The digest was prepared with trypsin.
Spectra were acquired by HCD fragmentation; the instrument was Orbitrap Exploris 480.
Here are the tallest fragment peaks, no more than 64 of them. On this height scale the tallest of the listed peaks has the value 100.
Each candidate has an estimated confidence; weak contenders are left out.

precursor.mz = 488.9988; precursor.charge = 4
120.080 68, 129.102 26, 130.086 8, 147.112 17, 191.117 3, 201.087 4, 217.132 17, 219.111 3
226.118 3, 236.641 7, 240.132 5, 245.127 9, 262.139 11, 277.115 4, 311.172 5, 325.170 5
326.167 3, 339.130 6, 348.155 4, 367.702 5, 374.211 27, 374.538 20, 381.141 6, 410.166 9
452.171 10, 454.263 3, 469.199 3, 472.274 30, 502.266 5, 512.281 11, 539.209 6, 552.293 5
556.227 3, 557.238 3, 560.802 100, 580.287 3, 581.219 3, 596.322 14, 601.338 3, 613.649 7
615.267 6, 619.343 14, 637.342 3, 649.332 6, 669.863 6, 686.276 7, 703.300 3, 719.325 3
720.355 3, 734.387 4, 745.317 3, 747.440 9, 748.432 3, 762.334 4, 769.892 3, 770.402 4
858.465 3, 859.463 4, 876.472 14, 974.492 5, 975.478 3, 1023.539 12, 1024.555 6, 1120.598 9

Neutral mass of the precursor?
1951.966 Da [(m/z − 1.00728) × 4].

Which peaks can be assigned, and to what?
560.802: y(9)^2
120.080: imm. F
472.274: y(4)
374.211: y(9)^3
129.102: y(1)-H2O
217.132: internal PF-CO
147.112: y(1)
619.343: y(5)
596.322: y(10)^2
876.472: y(7)
1023.539: y(8)
512.281: y(8)^2
262.139: y(2)
245.127: internal PF
747.440: y(6)
1120.598: y(9)
130.086: y(1)-NH3
613.649: y(16)^3
236.641: y(4)^2
649.332: internal PFEKF
669.863: y(11)^2
615.267: b(6)
502.266: internal PFEK
552.293: y(9)-NH3^2
859.463: y(7)-NH3
348.155: internal AEF
277.115: internal EF
201.087: internal AE
762.334: b(7)
734.387: y(12)^2
769.892: y(13)^2
745.317: b(7)-NH3
326.167: internal PLD
469.199: b(5)-NH3
858.465: y(7)-H2O
454.263: y(4)-H2O
219.111: internal FA
601.338: y(5)-H2O
191.117: internal FA-CO

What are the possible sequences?
NGDKAEFAPFEKFPLDK
ID confidence: 0.99
Could also be: none

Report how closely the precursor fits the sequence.
We calculate m/z 488.9993, so the error is -1.0 ppm.